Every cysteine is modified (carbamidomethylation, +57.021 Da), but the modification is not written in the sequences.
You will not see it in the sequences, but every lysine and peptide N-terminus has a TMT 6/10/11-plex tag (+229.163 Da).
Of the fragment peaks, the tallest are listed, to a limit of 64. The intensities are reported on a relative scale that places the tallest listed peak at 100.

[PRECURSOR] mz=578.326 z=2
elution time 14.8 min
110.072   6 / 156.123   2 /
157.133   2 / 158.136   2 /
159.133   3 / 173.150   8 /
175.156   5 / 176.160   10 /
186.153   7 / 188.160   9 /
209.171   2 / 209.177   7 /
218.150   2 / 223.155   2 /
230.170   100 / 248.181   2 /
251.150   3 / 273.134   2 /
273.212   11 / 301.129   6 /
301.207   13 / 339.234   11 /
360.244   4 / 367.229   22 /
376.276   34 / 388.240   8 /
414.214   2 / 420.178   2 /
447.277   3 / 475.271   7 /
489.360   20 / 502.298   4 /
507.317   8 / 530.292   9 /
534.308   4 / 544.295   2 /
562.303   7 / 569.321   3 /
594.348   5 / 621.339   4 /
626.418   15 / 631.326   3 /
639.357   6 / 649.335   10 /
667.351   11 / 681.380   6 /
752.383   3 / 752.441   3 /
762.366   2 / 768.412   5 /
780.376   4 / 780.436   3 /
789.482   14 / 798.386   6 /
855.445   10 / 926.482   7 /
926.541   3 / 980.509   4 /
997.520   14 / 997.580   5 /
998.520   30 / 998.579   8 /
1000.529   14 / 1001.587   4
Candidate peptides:
#1 ASSSSMK | confident, 99%
Modifications: only the fixed ones
Molecular formula: C42[13C]8H88N10[15N]2O16S
Calculated mass: 1154.6371 Da
Share of listed intensity explained: 46%
Cleavages seen: 6 of 6
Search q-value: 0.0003
From protein: Sorting nexin-9 (SNX9, Q9Y5X1)
Taxon: Homo sapiens
Observed mass: 1154.637 Da
Explained peaks:
110.072   6 <unknown> / 156.123   2 <unknown> /
157.133   2 <unknown> / 158.136   2 <unknown> /
159.133   3 <unknown> / 173.150   8 <unknown> /
175.156   5 <unknown> / 176.160   10 <unknown> /
186.153   7 <unknown> / 188.160   9 <unknown> /
209.171   2 <unknown> / 209.177   7 <unknown> /
218.150   2 <unknown> / 223.155   2 <unknown> /
230.170   100 <cleaved tag> / 248.181   2 <unknown> /
251.150   3 <unknown> / 273.134   2 <unknown> /
273.212   11 <a1> / 301.129   6 <unknown> /
301.207   13 <b1> / 339.234   11 <unknown> /
360.244   4 <a2> / 367.229   22 <unknown> /
376.276   34 <y1> / 388.240   8 <b2> /
414.214   2 <unknown> / 420.178   2 <unknown> /
447.277   3 <a3> / 475.271   7 <b3> /
489.360   20 <unknown> / 502.298   4 <unknown> /
507.317   8 <y2> / 530.292   9 <unknown> /
534.308   4 <a4> / 544.295   2 <b4-H2O> /
562.303   7 <b4> / 569.321   3 <parent-H2O(2+)> /
594.348   5 <y3> / 621.339   4 <a5> /
626.418   15 <unknown> / 631.326   3 <b5-H2O> /
639.357   6 <unknown> / 649.335   10 <b5> /
667.351   11 <unknown> / 681.380   6 <y4> /
752.383   3 <a6> / 752.441   3 <unknown> /
762.366   2 <b6-H2O> / 768.412   5 <y5> /
780.376   4 <b6> / 780.436   3 <unknown> /
789.482   14 <unknown> / 798.386   6 <unknown> /
855.445   10 <y6> / 926.482   7 <unknown> /
926.541   3 <unknown> / 980.509   4 <unknown> /
997.520   14 <unknown> / 997.580   5 <unknown> /
998.520   30 <unknown> / 998.579   8 <unknown> /
1000.529   14 <unknown> / 1001.587   4 <unknown>

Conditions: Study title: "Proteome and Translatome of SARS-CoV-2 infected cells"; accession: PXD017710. This one is from Homo sapiens. Sample details: run type: fraction series; material: cells; fraction: 5. Proteins were digested with trypsin. The spectra come from Q Exactive HF, and fragmentation was by HCD.